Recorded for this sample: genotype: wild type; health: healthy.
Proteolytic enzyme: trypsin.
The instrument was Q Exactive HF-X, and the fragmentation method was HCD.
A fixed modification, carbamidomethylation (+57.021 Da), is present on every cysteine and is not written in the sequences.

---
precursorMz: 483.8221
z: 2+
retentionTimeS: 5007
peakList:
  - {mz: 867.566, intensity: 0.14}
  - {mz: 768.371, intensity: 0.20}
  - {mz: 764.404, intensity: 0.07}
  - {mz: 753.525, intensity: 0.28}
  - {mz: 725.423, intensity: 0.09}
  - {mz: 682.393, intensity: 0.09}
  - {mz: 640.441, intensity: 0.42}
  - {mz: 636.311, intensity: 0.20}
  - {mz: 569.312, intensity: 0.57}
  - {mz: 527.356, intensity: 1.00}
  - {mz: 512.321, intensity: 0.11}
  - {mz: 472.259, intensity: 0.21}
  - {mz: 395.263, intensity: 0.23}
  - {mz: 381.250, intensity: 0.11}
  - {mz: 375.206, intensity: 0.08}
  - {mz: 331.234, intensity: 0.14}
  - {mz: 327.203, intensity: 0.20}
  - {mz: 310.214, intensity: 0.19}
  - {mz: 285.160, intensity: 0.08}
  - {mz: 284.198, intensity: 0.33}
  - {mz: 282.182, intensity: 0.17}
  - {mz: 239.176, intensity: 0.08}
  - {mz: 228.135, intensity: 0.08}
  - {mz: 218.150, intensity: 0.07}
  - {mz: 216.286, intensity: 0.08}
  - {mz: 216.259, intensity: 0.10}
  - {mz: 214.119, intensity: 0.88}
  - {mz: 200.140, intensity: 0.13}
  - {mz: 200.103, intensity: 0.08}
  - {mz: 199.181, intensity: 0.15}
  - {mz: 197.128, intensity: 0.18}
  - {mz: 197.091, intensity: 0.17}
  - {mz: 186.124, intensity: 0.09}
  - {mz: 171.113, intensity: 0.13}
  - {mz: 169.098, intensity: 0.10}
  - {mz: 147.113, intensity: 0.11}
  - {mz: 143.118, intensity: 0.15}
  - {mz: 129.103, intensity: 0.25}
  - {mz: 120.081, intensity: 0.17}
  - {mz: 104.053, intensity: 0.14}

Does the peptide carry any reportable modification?
None.

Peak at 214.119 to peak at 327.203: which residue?
The interval measures 113.084 and matches leucine or isoleucine (L/I), residue mass 113.084.

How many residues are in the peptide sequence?
It contains 9 residues.

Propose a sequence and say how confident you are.
- VNIIPVIAK: almost certain

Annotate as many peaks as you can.
129.103 = y1-H2O, 147.113 = y1, 186.124 = a2, 197.091 = b2-NH3, 197.128 = PV internal, 200.140 = y2-H2O, 214.119 = b2, 218.150 = y2, 228.135 = NI internal, 284.198 = VIA internal, 310.214 = IPV internal, 327.203 = b3, 331.234 = y3, 381.250 = PVIA internal, 527.356 = y5, 640.441 = y6, 753.525 = y7, 867.566 = y8

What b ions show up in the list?
b2 and b3.